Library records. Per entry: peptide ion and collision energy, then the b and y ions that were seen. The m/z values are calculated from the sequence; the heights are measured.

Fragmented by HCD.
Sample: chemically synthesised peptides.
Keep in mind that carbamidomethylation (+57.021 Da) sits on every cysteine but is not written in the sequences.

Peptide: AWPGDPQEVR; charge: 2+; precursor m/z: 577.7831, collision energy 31
m=175.119;h=8 <y1>
m=258.124;h=16 <b2>
m=274.187;h=6 <y2>
m=314.674;h=3 <y5²⁺>
m=372.188;h=1 <y6²⁺>
m=449.225;h=100 <y8²⁺>
m=531.289;h=2 <y4>
m=542.265;h=1 <y9²⁺>
m=628.341;h=57 <y5>
m=743.368;h=7 <y6>
m=800.390;h=16 <y7>
m=897.442;h=50 <y8>

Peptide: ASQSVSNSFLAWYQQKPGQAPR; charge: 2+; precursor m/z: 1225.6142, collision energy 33
m=175.119;h=5 <y1>
m=272.172;h=17 <y2>
m=287.135;h=4 <b3>
m=343.209;h=8 <y3>
m=374.167;h=12 <b4>
m=473.235;h=4 <b5>
m=528.289;h=6 <y5>
m=560.267;h=3 <b6>
m=625.342;h=100 <y6>
m=674.310;h=3 <b7>
m=753.437;h=22 <y7>
m=761.342;h=6 <b8>
m=881.495;h=13 <y8>
m=888.963;h=2 <y15²⁺>
m=989.500;h=3 <y17²⁺>
m=990.484;h=3 <b18²⁺>
m=1009.554;h=23 <y9>
m=1021.495;h=3 <b10>
m=1092.532;h=4 <b11>
m=1172.617;h=38 <y10>
m=1358.696;h=36 <y11>
m=1429.734;h=36 <y12>
m=1542.818;h=15 <y13>
m=1689.886;h=7 <y14>
m=1776.918;h=4 <y15>
m=1977.993;h=6 <y17>

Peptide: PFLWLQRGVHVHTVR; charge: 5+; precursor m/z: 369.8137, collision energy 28
m=175.119;h=20 <y1>
m=245.128;h=59 <b2>
m=256.651;h=43 <y4²⁺>
m=274.187;h=18 <y2>
m=306.185;h=15 <y5²⁺>
m=354.209;h=10 <y9³⁺>
m=358.213;h=42 <b3>
m=374.714;h=20 <y6²⁺>
m=375.235;h=41 <y3>
m=396.895;h=79 <y10³⁺>
m=434.590;h=100 <y11³⁺>
m=490.942;h=26 <b12³⁺>
m=496.616;h=64 <y12³⁺>
m=512.294;h=63 <y4>
m=534.311;h=23 <y13³⁺>
m=544.292;h=11 <b4>
m=594.839;h=9 <y10²⁺>
m=611.362;h=20 <y5>
m=651.381;h=14 <y11²⁺>
m=735.909;h=4 <b12²⁺>
m=744.421;h=5 <y12²⁺>

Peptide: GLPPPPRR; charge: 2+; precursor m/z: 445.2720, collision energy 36
m=171.113;h=5 <b2>
m=175.119;h=30 <y1>
m=263.166;h=38 <y4²⁺>
m=268.166;h=3 <b3>
m=311.693;h=100 <y5²⁺>
m=331.220;h=1 <y2>
m=360.219;h=86 <y6²⁺>
m=365.218;h=1 <b4>
m=416.761;h=1 <y7²⁺>
m=428.273;h=11 <y3>
m=525.326;h=50 <y4>
m=622.378;h=55 <y5>
m=719.431;h=15 <y6>

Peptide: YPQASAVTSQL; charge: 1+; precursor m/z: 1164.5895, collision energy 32
m=260.160;h=12 <y2>
m=261.123;h=20 <b2>
m=389.182;h=54 <b3>
m=448.240;h=8 <y4>
m=460.219;h=85 <b4>
m=547.251;h=48 <b5>
m=618.288;h=100 <b6>
m=717.357;h=75 <b7>
m=818.404;h=24 <b8>
m=905.436;h=12 <b9>
m=1001.526;h=19 <y10>
m=1033.495;h=8 <b10>

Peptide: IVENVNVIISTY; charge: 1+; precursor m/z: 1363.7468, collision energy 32
m=182.081;h=2 <y1>
m=213.160;h=28 <b2>
m=283.129;h=4 <y2>
m=342.202;h=16 <b3>
m=370.161;h=2 <y3>
m=456.245;h=53 <b4>
m=483.245;h=1 <y4>
m=555.314;h=71 <b5>
m=596.329;h=2 <y5>
m=669.357;h=73 <b6>
m=768.425;h=100 <b7>
m=881.509;h=25 <b8>
m=994.593;h=3 <b9>

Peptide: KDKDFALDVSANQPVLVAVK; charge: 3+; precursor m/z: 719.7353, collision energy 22
m=147.113;h=8 <y1>
m=244.129;h=2 <b2>
m=246.181;h=5 <y2>
m=317.218;h=15 <y3>
m=363.250;h=11 <y7²⁺>
m=372.224;h=2 <b3>
m=409.724;h=4 <b7²⁺>
m=416.287;h=7 <y4>
m=427.279;h=2 <y8²⁺>
m=467.237;h=15 <b8²⁺>
m=484.300;h=9 <y9²⁺>
m=487.251;h=2 <b4>
m=516.772;h=17 <b9²⁺>
m=519.819;h=4 <y10²⁺>
m=529.371;h=5 <y5>
m=560.288;h=14 <b10²⁺>
m=563.335;h=5 <y11²⁺>
m=595.806;h=20 <b11²⁺>
m=612.869;h=4 <y12²⁺>
m=628.439;h=2 <y6>
m=634.320;h=3 <b5>
m=652.828;h=21 <b12²⁺>
m=705.357;h=6 <b6>
m=716.857;h=83 <b13²⁺>
m=725.492;h=100 <y7>
m=765.383;h=2 <b14²⁺>
m=814.918;h=3 <b15²⁺>
m=818.441;h=8 <b7>
m=853.551;h=17 <y8>
m=871.460;h=7 <b16²⁺>
m=920.994;h=10 <b17²⁺>
m=933.468;h=8 <b8>
m=956.512;h=4 <b18²⁺>
m=967.594;h=22 <y9>
m=1006.047;h=4 <b19²⁺>
m=1032.536;h=8 <b9>
m=1038.631;h=9 <y10>
m=1119.568;h=5 <b10>
m=1125.663;h=12 <y11>
m=1190.605;h=5 <b11>
m=1224.731;h=2 <y12>
m=1304.648;h=3 <b12>

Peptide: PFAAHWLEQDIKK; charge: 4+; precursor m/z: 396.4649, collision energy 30
m=147.113;h=100 <y1>
m=194.650;h=85 <y3²⁺>
m=245.128;h=32 <b2>
m=262.634;h=11 <b5²⁺>
m=275.208;h=70 <y2>
m=316.166;h=34 <b3>
m=355.674;h=46 <b6²⁺>
m=387.203;h=15 <b4>
m=388.292;h=41 <y3>
m=412.216;h=15 <b7²⁺>
m=476.737;h=30 <b8²⁺>
m=503.319;h=34 <y4>
m=524.262;h=66 <b5>
m=598.825;h=30 <y9²⁺>
m=631.377;h=14 <y5>
m=634.343;h=11 <y10²⁺>
m=669.862;h=29 <y11²⁺>
m=760.420;h=46 <y6>
m=823.425;h=8 <b7>
m=873.504;h=11 <y7>
m=1059.583;h=12 <y8>